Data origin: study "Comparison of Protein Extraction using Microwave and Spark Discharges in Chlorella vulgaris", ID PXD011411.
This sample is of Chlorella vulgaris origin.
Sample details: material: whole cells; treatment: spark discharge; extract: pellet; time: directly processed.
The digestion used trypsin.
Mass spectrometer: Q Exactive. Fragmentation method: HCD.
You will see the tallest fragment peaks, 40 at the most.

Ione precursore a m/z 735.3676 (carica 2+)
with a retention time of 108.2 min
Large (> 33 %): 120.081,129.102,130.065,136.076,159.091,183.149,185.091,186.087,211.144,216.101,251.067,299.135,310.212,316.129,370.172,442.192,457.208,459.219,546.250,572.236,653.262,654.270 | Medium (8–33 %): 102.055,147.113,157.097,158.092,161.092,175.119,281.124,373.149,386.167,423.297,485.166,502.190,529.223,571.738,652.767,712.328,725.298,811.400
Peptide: WEGEPLVLSPSNAA
Posterior probability: 0.99
Monoisotopic mass: 1468.7198 Da
Neutral mass: 1468.721 Da
Fragment ions:
m/z 459.219: y_5
m/z 159.091: imm(W)
m/z 310.212: internal PLV
m/z 316.129: b_2
m/z 299.135: internal PSN
m/z 370.172: internal PSNA
m/z 546.250: y_6
m/z 442.192: y_5-NH3
m/z 529.223: y_6-NH3
m/z 161.092: y_2
m/z 281.124: internal PSN-H2O
m/z 811.400: b_7
m/z 423.297: internal PLVL
m/z 373.149: b_3
m/z 502.190: b_4
m/z 712.328: b_6
m/z 102.055: imm(E)
m/z 386.167: internal SPSN